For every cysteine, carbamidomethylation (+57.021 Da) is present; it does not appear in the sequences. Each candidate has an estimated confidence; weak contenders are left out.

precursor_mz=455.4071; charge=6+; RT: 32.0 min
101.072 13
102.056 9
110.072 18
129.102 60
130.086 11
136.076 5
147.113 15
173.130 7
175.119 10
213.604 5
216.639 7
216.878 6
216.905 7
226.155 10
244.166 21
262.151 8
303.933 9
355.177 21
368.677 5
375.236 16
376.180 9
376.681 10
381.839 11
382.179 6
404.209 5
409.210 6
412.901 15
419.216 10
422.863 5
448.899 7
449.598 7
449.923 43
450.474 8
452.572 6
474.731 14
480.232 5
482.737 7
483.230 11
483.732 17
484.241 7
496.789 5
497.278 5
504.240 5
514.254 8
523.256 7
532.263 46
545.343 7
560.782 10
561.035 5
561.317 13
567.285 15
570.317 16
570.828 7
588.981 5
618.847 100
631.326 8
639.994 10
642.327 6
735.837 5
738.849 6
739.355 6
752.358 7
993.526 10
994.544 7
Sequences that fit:
  RCHQGPVKPYQQGRPQHQGILSR (fairly confident)
Elemental formula: C116H187N43O32S; Calculated mass: 2726.4048 Da; Error: -2.1 ppm; Share of listed intensity explained: 12%; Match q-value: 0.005
Annotation:
101.072 13 imm(Q)
102.056 9 unknown
110.072 18 imm(H)
129.102 60 unknown
130.086 11 unknown
136.076 5 imm(Y)
147.113 15 unknown
173.130 7 unknown
175.119 10 y1
213.604 5 unknown
216.639 7 unknown
216.878 6 unknown
216.905 7 unknown
226.155 10 unknown
244.166 21 unknown
262.151 8 y2
303.933 9 unknown
355.177 21 unknown
368.677 5 unknown
375.236 16 y3
376.180 9 unknown
376.681 10 unknown
381.839 11 unknown
382.179 6 unknown
404.209 5 unknown
409.210 6 unknown
412.901 15 unknown
419.216 10 unknown
422.863 5 unknown
448.899 7 unknown
449.598 7 unknown
449.923 43 unknown
450.474 8 unknown
452.572 6 precursor-NH3^6
474.731 14 unknown
480.232 5 unknown
482.737 7 unknown
483.230 11 unknown
483.732 17 unknown
484.241 7 unknown
496.789 5 unknown
497.278 5 unknown
504.240 5 unknown
514.254 8 unknown
523.256 7 unknown
532.263 46 unknown
545.343 7 y5
560.782 10 unknown
561.035 5 unknown
561.317 13 unknown
567.285 15 unknown
570.317 16 unknown
570.828 7 unknown
588.981 5 y15+++
618.847 100 unknown
631.326 8 unknown
639.994 10 b16+++
642.327 6 unknown
735.837 5 unknown
738.849 6 unknown
739.355 6 unknown
752.358 7 unknown
993.526 10 unknown
994.544 7 unknown

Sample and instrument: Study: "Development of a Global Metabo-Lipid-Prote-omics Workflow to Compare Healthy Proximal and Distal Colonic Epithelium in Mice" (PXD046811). Organism of origin: Mus musculus. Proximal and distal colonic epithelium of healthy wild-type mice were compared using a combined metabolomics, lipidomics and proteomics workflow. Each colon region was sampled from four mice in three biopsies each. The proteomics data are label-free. Experimental condition: genotype: wild type; health: healthy. The digestion used trypsin. MS2 spectra: HCD, acquired on Q Exactive HF-X.